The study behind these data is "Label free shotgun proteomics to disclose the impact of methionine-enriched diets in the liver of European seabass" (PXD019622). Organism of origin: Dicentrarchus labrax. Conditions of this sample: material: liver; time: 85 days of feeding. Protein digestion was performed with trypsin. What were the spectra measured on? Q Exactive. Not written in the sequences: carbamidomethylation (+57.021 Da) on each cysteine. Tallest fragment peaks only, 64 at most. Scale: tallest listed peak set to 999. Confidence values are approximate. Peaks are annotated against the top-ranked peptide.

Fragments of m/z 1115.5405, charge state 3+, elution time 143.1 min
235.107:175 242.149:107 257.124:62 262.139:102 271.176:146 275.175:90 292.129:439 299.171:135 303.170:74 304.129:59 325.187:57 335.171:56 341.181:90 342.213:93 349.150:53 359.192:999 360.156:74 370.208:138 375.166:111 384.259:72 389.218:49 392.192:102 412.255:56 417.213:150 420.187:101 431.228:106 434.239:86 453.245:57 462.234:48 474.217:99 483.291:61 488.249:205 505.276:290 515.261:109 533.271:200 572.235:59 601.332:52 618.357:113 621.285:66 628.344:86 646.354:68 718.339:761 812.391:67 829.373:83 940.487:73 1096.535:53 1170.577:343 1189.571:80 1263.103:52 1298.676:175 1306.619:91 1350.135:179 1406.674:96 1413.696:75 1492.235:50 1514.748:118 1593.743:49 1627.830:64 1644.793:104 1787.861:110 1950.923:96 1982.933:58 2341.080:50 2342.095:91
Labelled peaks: y3 = 359.192 | y6 = 718.339 | b3 = 292.129 | y10 = 1170.577 | a6 = 505.276 | b6 = 533.271 | y23^2+ = 1350.135 | y11 = 1298.676 | b2 = 235.107 | int(GAGL) = 299.171 | y13 = 1514.748 | a7 = 618.357 | int(CLT) = 375.166 | y15 = 1787.861 | b6-H2O = 515.261 | int(LQ) = 242.149 | a5 = 392.192 | y2 = 262.139 | b5 = 420.187 | y4 = 474.217 | y24^2+ = 1406.674 | y16 = 1950.923 | y22^2+ = 1306.619 | y3-H2O = 341.181 | b7-H2O = 628.344 | y7-NH3 = 829.373 | y20^2+ = 1189.571 | y12 = 1413.696 | int(PFD) = 360.156 | b7 = 646.354 | y5 = 621.285 | y14 = 1627.830 | int(PFDPD) = 572.235 | int(PNLQ) = 453.245 | int(PNL) = 325.187 | int(YGAG) = 349.150 | y18^2+ = 1096.535 | y21^2+ = 1263.103
Best candidate: AYGAGLLSSFGELQYCLTDKPNLQPFDPDK (0.99)
Formula: C151H226N36O48S
Theoretical neutral mass: 3343.6071 Da
Precursor mass error: -2.2 ppm
Intensity explained: 74%
Cleavages seen: 21 of 29
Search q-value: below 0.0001
Protein match: Phenylalanine-4-hydroxylase (pah, A0A8C4NXA4)
Location: 350-379
Protein's organism: Dicentrarchus labrax
Observed mass: 3343.600 Da